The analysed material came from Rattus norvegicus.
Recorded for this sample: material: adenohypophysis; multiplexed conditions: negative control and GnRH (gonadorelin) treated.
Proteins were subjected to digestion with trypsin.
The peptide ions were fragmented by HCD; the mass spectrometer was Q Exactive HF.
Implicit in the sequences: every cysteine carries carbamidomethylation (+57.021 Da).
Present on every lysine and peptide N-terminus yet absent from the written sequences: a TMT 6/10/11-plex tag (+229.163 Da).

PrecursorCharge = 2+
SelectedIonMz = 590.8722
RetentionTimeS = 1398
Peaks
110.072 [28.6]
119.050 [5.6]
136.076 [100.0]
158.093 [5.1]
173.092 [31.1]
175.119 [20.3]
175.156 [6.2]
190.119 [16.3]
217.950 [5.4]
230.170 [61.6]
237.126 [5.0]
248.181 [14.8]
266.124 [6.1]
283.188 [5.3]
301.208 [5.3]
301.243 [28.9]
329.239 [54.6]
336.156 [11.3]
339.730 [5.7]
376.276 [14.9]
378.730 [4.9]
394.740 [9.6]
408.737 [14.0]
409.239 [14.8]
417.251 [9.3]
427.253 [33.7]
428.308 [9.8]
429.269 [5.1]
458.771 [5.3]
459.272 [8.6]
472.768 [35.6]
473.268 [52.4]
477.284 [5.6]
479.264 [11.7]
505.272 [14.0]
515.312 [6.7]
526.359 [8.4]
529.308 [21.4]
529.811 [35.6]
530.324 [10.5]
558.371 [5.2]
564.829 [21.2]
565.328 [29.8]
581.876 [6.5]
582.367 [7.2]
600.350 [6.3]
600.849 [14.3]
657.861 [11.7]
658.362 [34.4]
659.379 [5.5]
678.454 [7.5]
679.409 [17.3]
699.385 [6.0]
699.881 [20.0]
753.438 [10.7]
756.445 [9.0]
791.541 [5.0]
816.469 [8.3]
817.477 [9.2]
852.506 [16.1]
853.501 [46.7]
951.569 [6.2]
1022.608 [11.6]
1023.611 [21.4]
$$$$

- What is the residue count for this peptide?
  8 residues.

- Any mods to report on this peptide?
  No, there is none to report.

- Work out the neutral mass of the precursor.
  The neutral mass is 1179.730 Da, from (m/z − 1.00728) × 2.

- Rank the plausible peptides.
  VVHIIQSR
Chance of being right: 0.99

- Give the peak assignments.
  175.119 [y_1], 753.438 [y_6], 852.506 [y_7], 329.239 [b_1], 428.308 [b_2], 678.454 [b_4], 339.730 [b_4^2+], 791.541 [b_5], 158.093 [y_1-NH3], 301.243 [a_1], 582.367 [p-NH3^2+], 110.072 [immonium H], 230.170 [tag ion]

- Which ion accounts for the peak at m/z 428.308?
  The peak at m/z 428.308 is b_2: the first 2 residues (VV), charge 1+.

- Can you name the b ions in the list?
  b1, b2, b4 and b5.